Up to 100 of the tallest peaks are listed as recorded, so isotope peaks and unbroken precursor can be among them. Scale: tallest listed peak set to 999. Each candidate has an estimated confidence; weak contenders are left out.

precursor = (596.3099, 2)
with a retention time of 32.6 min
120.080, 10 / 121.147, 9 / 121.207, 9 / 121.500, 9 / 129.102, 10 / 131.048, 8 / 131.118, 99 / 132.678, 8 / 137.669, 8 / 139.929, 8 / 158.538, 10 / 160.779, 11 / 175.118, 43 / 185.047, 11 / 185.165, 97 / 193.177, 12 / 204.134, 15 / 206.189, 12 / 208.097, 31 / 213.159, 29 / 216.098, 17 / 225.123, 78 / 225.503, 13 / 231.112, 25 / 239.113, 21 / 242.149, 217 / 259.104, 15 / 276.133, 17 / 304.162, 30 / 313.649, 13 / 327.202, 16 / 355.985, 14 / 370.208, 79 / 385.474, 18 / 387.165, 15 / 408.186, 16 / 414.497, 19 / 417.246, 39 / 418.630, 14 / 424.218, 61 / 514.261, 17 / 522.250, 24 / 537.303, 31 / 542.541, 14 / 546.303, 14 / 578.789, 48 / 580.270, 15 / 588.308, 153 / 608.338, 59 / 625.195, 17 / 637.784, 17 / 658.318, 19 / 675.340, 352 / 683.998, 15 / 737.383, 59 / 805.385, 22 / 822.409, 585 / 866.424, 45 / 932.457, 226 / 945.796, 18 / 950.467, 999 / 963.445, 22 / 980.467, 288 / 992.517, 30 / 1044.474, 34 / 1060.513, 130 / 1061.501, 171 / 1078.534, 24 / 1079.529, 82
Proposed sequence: LQQFSGNLER, probability 0.99
Chemical formula: C51H82N16O17 | Monoisotopic mass: 1190.6044 Da | Explained intensity: 68% | Cleavages seen: 8 of 9 | Species: Staphylococcus aureus | Measured neutral mass: 1190.605 Da
Peaks accounted for:
120.080 imm F
175.118 y1
225.123 b2-17
242.149 b2
259.104 internal SGN
276.133 internal QF
304.162 y2
370.208 b3
417.246 y3
514.261 y4-17
588.308 y5
658.318 y6-17
675.340 y6
805.385 y7-17
822.409 y7
932.457 y8-18
950.467 y8
1060.513 y9-18
1061.501 y9-17
1078.534 y9

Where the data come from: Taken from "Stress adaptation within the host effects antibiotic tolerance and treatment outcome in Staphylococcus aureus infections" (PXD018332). Derived from Staphylococcus aureus. Conditions of this sample: extract: insoluble protein fraction, trypsin digest. The peptides result from digestion with trypsin. Measured on Q Exactive.